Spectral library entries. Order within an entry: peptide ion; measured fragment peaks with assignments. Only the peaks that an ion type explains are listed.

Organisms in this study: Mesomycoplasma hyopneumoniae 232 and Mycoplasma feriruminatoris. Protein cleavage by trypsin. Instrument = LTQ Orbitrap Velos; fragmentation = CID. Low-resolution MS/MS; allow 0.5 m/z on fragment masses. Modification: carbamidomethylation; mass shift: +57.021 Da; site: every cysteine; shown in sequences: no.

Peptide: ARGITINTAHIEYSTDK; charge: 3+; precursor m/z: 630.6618
<peaks>
peak 398.1 6 b4
peak 405.4 27 b8-H2O++
peak 414.4 13 b8++
peak 449.9 10 b9++
peak 481.3 7 b5-H2O
peak 496.8 71 y8++
peak 499.3 10 b5
peak 518.4 96 b10++
peak 574.9 23 b11++
peak 595.3 10 b6-NH3 or y5-H2O
peak 639.6 32 b12++ or y11++
peak 721.0 36 b13++
peak 724.3 17 y6-H2O
peak 726.4 20 b7
peak 727.4 10 b7 isotope
peak 742.3 62 y6
peak 743.3 24 y6 isotope
peak 755.5 11 b14-H2O++
peak 764.7 14 b14++
peak 809.5 14 b8-H2O
peak 827.5 15 b8
peak 828.5 7 b8 isotope
peak 832.1 14 y15++
peak 855.3 100 y7
peak 856.4 31 y7 isotope
peak 872.6 47 b16++
peak 898.5 99 b9
peak 899.5 42 b9 isotope
peak 992.4 52 y8
peak 993.4 20 y8 isotope
peak 1017.6 5 b10-H2O
peak 1035.6 10 b10
peak 1063.6 8 y9
</peaks>
Est. probability: 0.99

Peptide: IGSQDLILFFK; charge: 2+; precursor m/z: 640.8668
<peaks>
peak 258.2 6 b3
peak 276.3 3 y2-H2O
peak 294.2 21 y2
peak 368.2 8 b4-H2O
peak 386.3 5 b4
peak 441.3 78 y3
peak 442.3 11 y3 isotope
peak 473.3 4 a5
peak 483.3 12 b5-H2O
peak 501.3 17 b5
peak 502.3 3 b5 isotope
peak 503.5 12 y8-H2O++
peak 512.5 9 y8++
peak 547.0 72 y9-H2O++
peak 554.4 100 y4
peak 555.6 34 y4 isotope
peak 575.5 22 y10-H2O++
peak 586.4 4 a6
peak 596.3 21 b6-H2O
peak 614.5 13 b6
peak 667.6 56 y5
peak 668.5 15 y5 isotope
peak 709.4 13 b7-H2O
peak 727.5 23 b7
peak 728.4 5 b7 isotope
peak 780.6 63 y6
peak 781.7 21 y6 isotope
peak 822.6 11 b8-H2O
peak 823.7 6 b8-H2O isotope
peak 840.6 12 b8
peak 841.6 4 b8 isotope
peak 895.6 83 y7
peak 896.7 26 y7 isotope
peak 969.7 8 b9-H2O
peak 987.6 16 b9
peak 988.6 5 b9 isotope
peak 1006.7 8 y8-NH3
peak 1007.7 4 y8-NH3 isotope
peak 1023.7 22 y8
peak 1024.6 10 y8 isotope
peak 1110.8 28 y9
peak 1111.7 13 y9 isotope
peak 1117.7 4 b10-NH3
peak 1134.7 7 b10
peak 1167.7 50 y10
peak 1168.8 30 y10 isotope
</peaks>
Est. probability: 0.99

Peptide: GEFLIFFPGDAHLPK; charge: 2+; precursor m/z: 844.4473
<peaks>
peak 244.1 3 y2
peak 334.1 15 b3
peak 357.2 4 y3
peak 419.2 8 a4
peak 447.2 18 b4
peak 448.2 4 b4 isotope
peak 491.3 3 y9++
peak 494.4 4 y4
peak 532.3 7 a5
peak 542.3 4 b5-H2O
peak 560.3 12 b5
peak 561.4 3 b5 isotope
peak 565.3 16 y5
peak 621.3 3 y11++
peak 662.4 10 y6-H2O
peak 663.5 3 y6-H2O isotope
peak 679.4 6 a6
peak 680.4 5 y6
peak 689.3 7 b6-H2O
peak 690.4 3 b6-H2O isotope
peak 707.4 19 b6
peak 708.4 6 b6 isotope
peak 737.4 6 y7
peak 816.5 12 y8-H2O
peak 817.6 5 y8-H2O isotope
peak 854.4 4 b7
peak 951.5 3 b8
peak 963.6 4 y9-H2O
peak 981.5 75 y9
peak 982.5 38 y9 isotope
peak 1128.6 100 y10
peak 1129.6 57 y10 isotope
peak 1241.8 20 y11
peak 1242.7 13 y11 isotope
peak 1331.8 3 b12
peak 1444.7 21 b13
peak 1445.8 15 b13 isotope
</peaks>
Est. probability: 0.99